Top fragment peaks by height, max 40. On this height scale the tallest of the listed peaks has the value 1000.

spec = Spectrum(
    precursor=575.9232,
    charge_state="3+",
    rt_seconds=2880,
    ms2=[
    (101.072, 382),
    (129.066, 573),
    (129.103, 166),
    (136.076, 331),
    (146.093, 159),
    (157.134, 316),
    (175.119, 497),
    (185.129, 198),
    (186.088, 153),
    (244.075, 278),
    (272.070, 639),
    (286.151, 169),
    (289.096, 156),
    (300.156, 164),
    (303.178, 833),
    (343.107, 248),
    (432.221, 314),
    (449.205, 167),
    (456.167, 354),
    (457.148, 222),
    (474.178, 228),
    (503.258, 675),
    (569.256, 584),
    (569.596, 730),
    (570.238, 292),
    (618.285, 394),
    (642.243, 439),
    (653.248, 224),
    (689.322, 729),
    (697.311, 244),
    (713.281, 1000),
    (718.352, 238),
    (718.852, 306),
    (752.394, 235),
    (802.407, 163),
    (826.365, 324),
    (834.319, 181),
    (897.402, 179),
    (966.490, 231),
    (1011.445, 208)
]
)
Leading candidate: QC(+57.02)ANLQNAIADAEQR, carrying an aluminium ion in place of three protons (+23.958 Da) at an undetermined site
Confidence: 90%
Species: Homo sapiens
Ions assigned: 713.281 [y6], 303.178 [y2], 503.258 [y4], 272.070 [b2-NH3], 569.256 [b5-H2O], 175.119 [y1], 642.243 [y5], 618.285 [y11-NH3²⁺], 101.072 [a1], 456.167 [b4-H2O], 826.365 [y7], 157.134 [internal AI-CO], 432.221 [y3], 343.107 [b3-NH3], 697.311 [b6-H2O], 474.178 [b4], 457.148 [b4-NH3], 1011.445 [y9], 185.129 [internal AI], 897.402 [y8], 286.151 [y2-NH3], 449.205 [y8²⁺], 289.096 [b2], 186.088 [internal AN]

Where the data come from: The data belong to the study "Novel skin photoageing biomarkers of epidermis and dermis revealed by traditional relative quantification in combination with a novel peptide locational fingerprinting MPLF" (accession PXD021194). The biological material was derived from Homo sapiens. Sample details: material: skin epidermis. Digested with trypsin. Acquisition details: instrument Q Exactive, fragmentation HCD.